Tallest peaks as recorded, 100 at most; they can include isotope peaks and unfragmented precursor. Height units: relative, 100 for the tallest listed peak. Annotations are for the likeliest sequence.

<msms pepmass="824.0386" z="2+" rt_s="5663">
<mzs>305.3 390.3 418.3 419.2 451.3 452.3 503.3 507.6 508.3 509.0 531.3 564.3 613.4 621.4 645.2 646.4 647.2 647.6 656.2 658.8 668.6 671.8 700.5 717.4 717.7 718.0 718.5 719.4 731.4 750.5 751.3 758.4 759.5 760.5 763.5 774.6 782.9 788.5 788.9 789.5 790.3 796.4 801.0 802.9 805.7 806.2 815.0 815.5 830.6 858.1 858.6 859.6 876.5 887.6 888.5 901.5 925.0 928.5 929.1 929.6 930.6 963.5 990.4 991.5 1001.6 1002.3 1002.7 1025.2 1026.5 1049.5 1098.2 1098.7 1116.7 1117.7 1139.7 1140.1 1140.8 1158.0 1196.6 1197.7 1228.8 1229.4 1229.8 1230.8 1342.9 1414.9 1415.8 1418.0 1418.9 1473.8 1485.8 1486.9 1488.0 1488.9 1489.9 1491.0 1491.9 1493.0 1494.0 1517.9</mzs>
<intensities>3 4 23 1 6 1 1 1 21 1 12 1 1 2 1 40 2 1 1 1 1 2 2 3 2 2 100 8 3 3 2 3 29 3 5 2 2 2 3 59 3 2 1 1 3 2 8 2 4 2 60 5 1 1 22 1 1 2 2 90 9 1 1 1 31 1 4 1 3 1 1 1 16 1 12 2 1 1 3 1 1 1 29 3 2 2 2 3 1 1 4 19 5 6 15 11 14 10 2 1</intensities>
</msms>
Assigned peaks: y1 +K[TMTpro] at 451.3 | y2 +G at 508.3 | y4 +PI at 718.5 | y5 +A at 789.5 | y6 +V at 888.5 | y7 +L at 1001.6 | y8 +D at 1116.7 | y9 +I at 1229.8 | b1 +[TMTpro]-I at 418.3 | b2 +I at 531.3 | b3 +D at 646.4 | b4 +L at 759.5 | b5 +V at 858.6 | b6 +A at 929.6 | b7 +P at 1026.5 | b8 +I at 1139.7 | b9 +G at 1196.6 | y4-H2O at 700.5 | a1 at 390.3 | a4 at 731.4 | a5 at 830.6 | precursor-H2O++ at 815.0 | b1 M+1 at 419.2 | y1 M+1 at 452.3 | y4 M+1 at 719.4 | b4 M+1 at 760.5 | y5 M+1 at 790.3 | b5 M+1 at 859.6 | b6 M+1 at 930.6 | y8 M+1 at 1117.7 | b9 M+1 at 1197.7 | y9 M+1 at 1230.8
Candidate sequences:
1. [TMTpro]-IIDLVAPIGK[TMTpro] (0.99)
PTMs: a TMTpro tag on the N-terminus and a TMTpro tag on K10
Calculated monoisotopic mass: 1646.0628 Da
Precursor error: -0.1 ppm
Cleavages seen: 9 of 9
Protein match: Transcription termination factor Rho (rho, A0A291QGB5)
Measured neutral mass: 1646.063 Da

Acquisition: Sample from Streptomyces formicae. The peptides come from proteins digested with trypsin. The fragmentation method was CID, and the measurements were made on Orbitrap Eclipse. Expect fragment mass errors of up to 0.5 m/z.